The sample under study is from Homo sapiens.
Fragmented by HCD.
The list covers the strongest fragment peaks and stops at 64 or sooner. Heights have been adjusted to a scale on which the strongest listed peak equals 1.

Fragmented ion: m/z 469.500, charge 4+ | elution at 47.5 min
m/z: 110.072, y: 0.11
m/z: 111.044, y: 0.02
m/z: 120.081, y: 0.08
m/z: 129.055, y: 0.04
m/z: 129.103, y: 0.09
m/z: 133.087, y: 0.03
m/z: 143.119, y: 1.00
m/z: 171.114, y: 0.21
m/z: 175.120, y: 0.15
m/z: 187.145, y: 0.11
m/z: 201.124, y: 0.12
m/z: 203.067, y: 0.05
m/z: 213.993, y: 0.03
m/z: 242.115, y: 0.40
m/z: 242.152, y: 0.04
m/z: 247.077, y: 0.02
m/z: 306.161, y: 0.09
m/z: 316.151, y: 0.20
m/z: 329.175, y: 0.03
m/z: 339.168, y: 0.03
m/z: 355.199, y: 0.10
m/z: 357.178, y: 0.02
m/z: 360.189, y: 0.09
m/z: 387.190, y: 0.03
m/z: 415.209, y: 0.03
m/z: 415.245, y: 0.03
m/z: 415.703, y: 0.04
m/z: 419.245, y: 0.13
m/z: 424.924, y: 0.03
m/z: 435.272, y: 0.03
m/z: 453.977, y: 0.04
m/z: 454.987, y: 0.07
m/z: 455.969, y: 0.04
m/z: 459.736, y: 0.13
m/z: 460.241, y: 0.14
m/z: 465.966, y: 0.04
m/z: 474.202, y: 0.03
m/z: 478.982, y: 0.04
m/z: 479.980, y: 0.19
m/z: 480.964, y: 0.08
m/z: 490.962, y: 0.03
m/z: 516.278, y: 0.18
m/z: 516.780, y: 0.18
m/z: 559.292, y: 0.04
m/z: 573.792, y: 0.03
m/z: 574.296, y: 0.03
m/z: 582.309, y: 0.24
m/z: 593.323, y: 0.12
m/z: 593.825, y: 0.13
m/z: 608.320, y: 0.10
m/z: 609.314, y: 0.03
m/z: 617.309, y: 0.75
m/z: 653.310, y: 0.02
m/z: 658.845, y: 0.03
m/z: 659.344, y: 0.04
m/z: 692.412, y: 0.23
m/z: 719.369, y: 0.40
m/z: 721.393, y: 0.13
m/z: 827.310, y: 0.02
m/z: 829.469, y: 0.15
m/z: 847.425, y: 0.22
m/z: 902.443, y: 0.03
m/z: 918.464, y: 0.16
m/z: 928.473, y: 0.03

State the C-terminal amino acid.
R (arginine).

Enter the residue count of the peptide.
The peptide is 16 residues long.

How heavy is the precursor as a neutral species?
Take the m/z, subtract 1.00728, multiply what remains by 4, and you get 1873.971 Da.

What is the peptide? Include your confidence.
ITEKGISDLAQHYLMR
P(correct): 0.90
Lower-ranked matches: none found

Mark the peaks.
175.120: y1, 306.161: y2, 419.245: y3, 582.309: y4, 719.369: y5, 360.189: y5++, 847.425: y6, 918.464: y7, 459.736: y7++, 516.278: y8++, 573.792: y9++, 617.309: y10++, 415.703: y6-NH3++, 187.145: a2, 316.151: internal-ISD, 387.190: internal-SDLA, 110.072: H immonium, 460.241: y7++ 13C, 516.780: y8++ 13C, 574.296: y9++ 13C

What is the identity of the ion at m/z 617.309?
The peak at m/z 617.309 comes from y10++, that is, the last 10 residues (SDLAQHYLMR), charge 2+.